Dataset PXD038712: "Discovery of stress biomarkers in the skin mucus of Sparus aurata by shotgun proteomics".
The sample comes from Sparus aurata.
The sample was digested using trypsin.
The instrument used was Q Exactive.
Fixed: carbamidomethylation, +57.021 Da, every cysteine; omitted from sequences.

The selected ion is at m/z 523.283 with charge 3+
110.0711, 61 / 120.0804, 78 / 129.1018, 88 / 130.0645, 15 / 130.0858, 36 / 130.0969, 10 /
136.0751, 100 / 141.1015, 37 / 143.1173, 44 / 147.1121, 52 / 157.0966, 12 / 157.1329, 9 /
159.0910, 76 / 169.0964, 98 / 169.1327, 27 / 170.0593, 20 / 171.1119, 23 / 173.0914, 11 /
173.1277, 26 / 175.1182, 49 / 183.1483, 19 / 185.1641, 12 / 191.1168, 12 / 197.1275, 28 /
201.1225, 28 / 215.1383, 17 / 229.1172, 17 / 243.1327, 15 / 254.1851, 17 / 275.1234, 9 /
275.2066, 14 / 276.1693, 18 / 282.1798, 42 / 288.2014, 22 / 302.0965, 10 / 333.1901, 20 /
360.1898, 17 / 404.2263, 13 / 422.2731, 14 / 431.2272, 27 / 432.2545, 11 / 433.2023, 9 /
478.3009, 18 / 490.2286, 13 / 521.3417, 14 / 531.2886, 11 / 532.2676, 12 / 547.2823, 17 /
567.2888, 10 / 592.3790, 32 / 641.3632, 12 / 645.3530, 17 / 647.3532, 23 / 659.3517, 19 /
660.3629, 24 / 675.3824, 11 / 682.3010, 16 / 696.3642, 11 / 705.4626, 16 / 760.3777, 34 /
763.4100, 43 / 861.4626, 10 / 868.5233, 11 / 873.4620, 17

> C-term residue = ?
K (lysine).

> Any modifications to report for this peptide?
Negative.

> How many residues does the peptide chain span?
13 residues in total.

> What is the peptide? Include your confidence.
QELEAEYLAVFKK
Confidence: 99%

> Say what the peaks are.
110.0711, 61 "?" / 120.0804, 78 "Imm-F" / 129.1018, 88 "y1-H2O" / 130.0645, 15 "?" / 130.0858, 36 "y1-NH3" / 130.0969, 10 "?" /
136.0751, 100 "Imm-Y" / 141.1015, 37 "?" / 143.1173, 44 "?" / 147.1121, 52 "y1" / 157.0966, 12 "?" / 157.1329, 9 "?" /
159.0910, 76 "?" / 169.0964, 98 "?" / 169.1327, 27 "?" / 170.0593, 20 "?" / 171.1119, 23 "?" / 173.0914, 11 "?" /
173.1277, 26 "?" / 175.1182, 49 "?" / 183.1483, 19 "?" / 185.1641, 12 "?" / 191.1168, 12 "?" / 197.1275, 28 "?" /
201.1225, 28 "?" / 215.1383, 17 "?" / 229.1172, 17 "?" / 243.1327, 15 "?" / 254.1851, 17 "?" / 275.1234, 9 "?" /
275.2066, 14 "y2" / 276.1693, 18 "?" / 282.1798, 42 "?" / 288.2014, 22 "?" / 302.0965, 10 "?" / 333.1901, 20 "?" /
360.1898, 17 "?" / 404.2263, 13 "?" / 422.2731, 14 "y3" / 431.2272, 27 "?" / 432.2545, 11 "?" / 433.2023, 9 "?" /
478.3009, 18 "?" / 490.2286, 13 "?" / 521.3417, 14 "y4" / 531.2886, 11 "?" / 532.2676, 12 "?" / 547.2823, 17 "?" /
567.2888, 10 "?" / 592.3790, 32 "y5" / 641.3632, 12 "?" / 645.3530, 17 "?" / 647.3532, 23 "y11-NH3++" / 659.3517, 19 "?" /
660.3629, 24 "?" / 675.3824, 11 "?" / 682.3010, 16 "b6-H2O" / 696.3642, 11 "?" / 705.4626, 16 "y6" / 760.3777, 34 "?" /
763.4100, 43 "?" / 861.4626, 10 "?" / 868.5233, 11 "y7" / 873.4620, 17 "?"
Probably mixed in: DLKPQNVLIDVTGR (3+), giving 175.1182 -> y1; 229.1172 -> b2; 432.2545 -> y4; 547.2823 -> y5; 660.3629 -> y6; 696.3642 -> b6